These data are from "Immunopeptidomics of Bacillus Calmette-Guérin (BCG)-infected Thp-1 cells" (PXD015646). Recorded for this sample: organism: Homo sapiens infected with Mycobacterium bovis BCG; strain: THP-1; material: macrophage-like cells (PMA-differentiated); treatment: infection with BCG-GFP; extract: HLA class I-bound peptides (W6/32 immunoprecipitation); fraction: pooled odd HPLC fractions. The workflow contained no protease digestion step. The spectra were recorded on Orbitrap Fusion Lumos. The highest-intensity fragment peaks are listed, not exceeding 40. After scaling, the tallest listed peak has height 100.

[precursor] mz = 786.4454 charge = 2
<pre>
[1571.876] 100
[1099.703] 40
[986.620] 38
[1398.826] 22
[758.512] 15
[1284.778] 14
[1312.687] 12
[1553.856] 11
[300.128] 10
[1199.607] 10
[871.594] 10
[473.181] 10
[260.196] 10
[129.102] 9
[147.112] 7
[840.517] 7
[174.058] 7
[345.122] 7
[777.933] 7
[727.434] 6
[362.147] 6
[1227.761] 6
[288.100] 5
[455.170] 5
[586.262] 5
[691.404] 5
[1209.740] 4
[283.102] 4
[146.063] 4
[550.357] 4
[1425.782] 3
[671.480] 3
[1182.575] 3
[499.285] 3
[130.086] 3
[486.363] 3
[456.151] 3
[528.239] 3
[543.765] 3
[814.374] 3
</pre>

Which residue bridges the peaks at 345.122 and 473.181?
The residue matching the gap of 128.059 is glutamine (Q), residue mass 128.059.

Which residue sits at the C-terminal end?
Lysine, written K.

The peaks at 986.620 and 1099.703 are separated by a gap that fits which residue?
A residue mass of 113.084, that of leucine or isoleucine (L/I), matches the observed gap of 113.083.

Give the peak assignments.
{"y1": 147.112, "y2": 260.196, "y4": 486.363, "y6": 671.480, "y7": 758.512, "y8": 871.594, "y9": 986.620, "y10": 1099.703, "y10++": 550.357, "y11": 1227.761, "y12": 1284.778, "y13": 1398.826, "b1": 174.058, "b2": 288.100, "b3": 345.122, "b4": 473.181, "b5": 586.262, "b7": 814.374, "b10++": 543.765, "b11": 1199.607, "b12": 1312.687, "b13": 1425.782, "y1-H2O": 129.102, "y1-NH3": 130.086, "y13-NH3++": 691.404, "b4-H2O": 455.170, "b4-NH3": 456.151, "b11-NH3": 1182.575, "a1": 146.063, "parent-NH3++": 777.933, "parent": 1571.876, "internal NGQ": 300.128}

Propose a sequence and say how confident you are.
[Acetyl]-MNGQLDLSGKLIIK 99%